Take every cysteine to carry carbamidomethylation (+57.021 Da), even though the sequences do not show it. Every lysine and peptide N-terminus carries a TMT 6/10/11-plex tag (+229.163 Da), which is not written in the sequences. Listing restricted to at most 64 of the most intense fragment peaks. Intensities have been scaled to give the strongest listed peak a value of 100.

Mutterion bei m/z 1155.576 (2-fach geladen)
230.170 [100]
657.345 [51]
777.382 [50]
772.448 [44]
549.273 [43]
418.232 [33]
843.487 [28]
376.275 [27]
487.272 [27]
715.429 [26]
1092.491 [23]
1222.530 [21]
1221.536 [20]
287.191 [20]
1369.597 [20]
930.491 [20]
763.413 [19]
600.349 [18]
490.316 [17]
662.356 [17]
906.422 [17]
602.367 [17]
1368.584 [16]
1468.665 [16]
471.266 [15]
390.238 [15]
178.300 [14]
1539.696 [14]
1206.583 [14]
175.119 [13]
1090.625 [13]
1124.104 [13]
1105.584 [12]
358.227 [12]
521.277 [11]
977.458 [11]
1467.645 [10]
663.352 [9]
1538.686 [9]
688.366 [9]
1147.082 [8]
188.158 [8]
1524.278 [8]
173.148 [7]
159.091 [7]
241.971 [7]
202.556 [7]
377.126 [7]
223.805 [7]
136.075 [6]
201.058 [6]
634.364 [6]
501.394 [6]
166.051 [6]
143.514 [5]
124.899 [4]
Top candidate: GMMIDEADEFVAGPQNK, 99%
Modifications: only the fixed ones
Molecular formula: C94[13C]8H162N22[15N]2O32S2
Intensity explained: 60%
Bonds covered: 15 of 16
Neutral mass: 2309.137 Da
Assigned peaks:
tag ion	230.170
b1	287.191
y1	376.275
a2	390.238
b2	418.232
y2	490.316
a3	521.277
b3	549.273
a4	634.364
b4	662.356
y4	715.429
y5	772.448
b5	777.382
y6	843.487
b6	906.422
b7	977.458
b8	1092.491
b9	1221.536
b9 isotope	1222.530
b10	1368.584
b10 isotope	1369.597
b12	1538.686
b12 isotope	1539.696
Likely co-fragmented peptide: QELYVQDYASIDWPAQR (2+, m/z 1156.08): y1 175.119, y4 471.266, b2 487.272, b3 600.349, y5 657.345, b4 763.413, y10 1206.583

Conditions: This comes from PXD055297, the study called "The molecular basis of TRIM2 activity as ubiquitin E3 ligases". Species listed for the study: Homo sapiens and Mus musculus. Conditions of this sample: method: TMT isobaric labelling, high pH reversed-phase fractionation, nanoLC-MS/MS DDA; fraction: fraction 10. The protease used was trypsin. How were the ions fragmented? By HCD.